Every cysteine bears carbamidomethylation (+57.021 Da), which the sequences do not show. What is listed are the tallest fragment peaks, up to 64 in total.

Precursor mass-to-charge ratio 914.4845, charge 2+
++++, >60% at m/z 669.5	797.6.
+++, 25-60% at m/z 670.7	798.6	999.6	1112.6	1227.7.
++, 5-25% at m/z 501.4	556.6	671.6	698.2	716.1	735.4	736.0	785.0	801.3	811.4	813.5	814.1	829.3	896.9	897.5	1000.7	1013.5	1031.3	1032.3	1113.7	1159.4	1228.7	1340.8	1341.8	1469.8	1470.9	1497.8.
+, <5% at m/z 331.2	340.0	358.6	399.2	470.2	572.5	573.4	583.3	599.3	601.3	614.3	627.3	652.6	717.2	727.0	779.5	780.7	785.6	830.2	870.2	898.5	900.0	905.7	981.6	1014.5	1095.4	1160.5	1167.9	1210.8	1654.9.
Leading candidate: AMGVELDLSDKPAGLGVR (99%)
Elemental formula: C78H134N22O26S
Calculated monoisotopic mass: 1826.9560 Da
Share of listed intensity explained: 80%
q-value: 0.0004
Order not shown by the fragments: A1-M2, S9-D10, G14-L15, G16-R18
What each peak is:
470.2 b5-H2O
501.4 y5
572.5 y6
583.3 b6-H2O
601.3 b6
614.3 y12(2+)
669.5 y7
698.2 b7-H2O
716.1 b7
717.2 b7 M+1
735.4 y14(2+)
779.5 y8-H2O
785.0 y15(2+)
797.6 y8
798.6 y8 M+1
801.3 a8
811.4 b8-H2O
813.5 y16(2+)
829.3 b8
830.2 b8 M+1
905.7 p-H2O(2+)
981.6 y10-H2O
999.6 y10
1000.7 y10 M+1
1013.5 b10-H2O
1014.5 b10-H2O M+1
1031.3 b10
1032.3 b10 M+1
1112.6 y11
1113.7 y11 M+1
1159.4 b11
1160.5 b11 M+1
1227.7 y12
1228.7 y12 M+1
1340.8 y13
1341.8 y13 M+1
1469.8 y14
1470.9 y14 M+1
1497.8 b15

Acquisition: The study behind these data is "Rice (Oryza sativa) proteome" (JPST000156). Origin (species): Oryza sativa. Proteolysis was carried out with trypsin. Acquisition was done on LTQ Orbitrap. MS2 resolution: low (0.5 m/z tolerance).